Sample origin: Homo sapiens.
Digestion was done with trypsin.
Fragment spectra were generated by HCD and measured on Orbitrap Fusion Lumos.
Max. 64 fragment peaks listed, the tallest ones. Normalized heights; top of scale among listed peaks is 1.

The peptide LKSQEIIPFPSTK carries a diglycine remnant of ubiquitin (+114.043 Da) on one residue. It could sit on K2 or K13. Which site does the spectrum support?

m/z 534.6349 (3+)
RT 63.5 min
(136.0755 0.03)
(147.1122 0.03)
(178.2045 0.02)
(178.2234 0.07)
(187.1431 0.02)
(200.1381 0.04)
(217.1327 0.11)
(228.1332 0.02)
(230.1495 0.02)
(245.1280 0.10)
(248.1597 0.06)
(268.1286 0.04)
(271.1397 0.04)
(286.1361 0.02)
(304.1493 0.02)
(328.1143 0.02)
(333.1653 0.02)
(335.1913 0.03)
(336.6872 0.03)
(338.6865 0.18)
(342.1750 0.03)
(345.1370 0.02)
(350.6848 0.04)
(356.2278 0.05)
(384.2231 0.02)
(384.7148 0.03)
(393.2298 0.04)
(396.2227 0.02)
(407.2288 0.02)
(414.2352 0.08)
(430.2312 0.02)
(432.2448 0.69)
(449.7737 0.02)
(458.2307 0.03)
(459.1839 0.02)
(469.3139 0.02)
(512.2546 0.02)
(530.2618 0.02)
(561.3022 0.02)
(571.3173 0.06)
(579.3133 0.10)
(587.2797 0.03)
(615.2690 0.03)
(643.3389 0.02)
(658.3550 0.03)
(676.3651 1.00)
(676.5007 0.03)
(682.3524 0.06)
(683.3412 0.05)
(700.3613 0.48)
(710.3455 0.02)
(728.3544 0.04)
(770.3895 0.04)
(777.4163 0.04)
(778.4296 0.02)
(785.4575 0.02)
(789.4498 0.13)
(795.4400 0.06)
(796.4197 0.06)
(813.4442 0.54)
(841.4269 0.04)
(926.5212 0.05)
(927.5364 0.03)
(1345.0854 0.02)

The modification lies on K2, hence LK(gg)SQEIIPFPSTK. A fit to y4 at 432.2448, y6 at 676.3651 and b6 at 813.4442 is obtained with K2 and not with K13.

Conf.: confident, 99%
Annotation:
y1: 147.1122
int. PF-CO: 217.1327
y2-H2O: 230.1495
int. PF: 245.1280
y2: 248.1597
y3: 335.1913
y6++: 338.6865
b5-NH3++: 342.1750
int. SQE: 345.1370
b5++: 350.6848
b2: 356.2278
b6++: 407.2288
y4-H2O: 414.2352
y4: 432.2448
int. PFPST: 530.2618
y5-H2O: 561.3022
b4: 571.3173
y5: 579.3133
int. K(gg)SQE: 587.2797
y6-H2O: 658.3550
y6: 676.3651
b5-H2O: 682.3524
b5-NH3: 683.3412
b5: 700.3613
y7: 789.4498
b6-H2O: 795.4400
b6-NH3: 796.4197
b6: 813.4442
b7: 926.5212